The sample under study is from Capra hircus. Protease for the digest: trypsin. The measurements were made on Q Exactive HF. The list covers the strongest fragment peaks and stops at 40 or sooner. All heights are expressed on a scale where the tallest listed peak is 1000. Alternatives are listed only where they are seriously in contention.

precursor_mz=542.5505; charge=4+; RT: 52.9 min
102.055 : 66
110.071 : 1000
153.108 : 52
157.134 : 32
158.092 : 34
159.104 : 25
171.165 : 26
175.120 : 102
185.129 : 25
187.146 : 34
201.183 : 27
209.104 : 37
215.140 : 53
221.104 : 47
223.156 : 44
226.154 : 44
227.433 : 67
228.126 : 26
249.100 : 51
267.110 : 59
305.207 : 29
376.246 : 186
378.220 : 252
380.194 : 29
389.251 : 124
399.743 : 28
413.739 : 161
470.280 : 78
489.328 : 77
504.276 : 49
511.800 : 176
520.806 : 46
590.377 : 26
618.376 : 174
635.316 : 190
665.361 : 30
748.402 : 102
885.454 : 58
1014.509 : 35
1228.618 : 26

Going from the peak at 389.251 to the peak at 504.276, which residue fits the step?
A gap of 115.025 fits aspartate (D), residue mass 115.027.

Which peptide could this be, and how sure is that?
[+304.2054]-ALEHALTLEHIMDLTR
Conf.: very high
Lower-ranked matches: -

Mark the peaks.
110.071 [immonium H] | 378.220 [b4²⁺] | 635.316 [y5] | 376.246 [b1] | 511.800 [b7-H2O²⁺] | 618.376 [b3] | 413.739 [b5²⁺] | 389.251 [y3] | 175.120 [y1] | 748.402 [y6] | 470.280 [b6²⁺] | 489.328 [b2] | 102.055 [immonium E] | 267.110 [EH internal] | 885.454 [y7] | 215.140 [LT internal] | 504.276 [y4] | 520.806 [b7²⁺] | 209.104 [HA internal] | 1014.509 [y8] | 158.092 [y1-NH3] | 157.134 [AL-CO internal] | 380.194 [LEH internal] | 1228.618 [y10] | 590.377 [a3] | 185.129 [AL internal]

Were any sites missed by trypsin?
Zero missed sites.

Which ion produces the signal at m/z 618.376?
At m/z 618.376: b3, corresponding to the first 3 residues (ALE), charge 1+.

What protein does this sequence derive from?
Cytoplasmic dynein 1 heavy chain 1 (DYNC1H1, A0A452FYL3), residues 2431 to 2446; the same sequence is also encoded elsewhere (other genes: 1).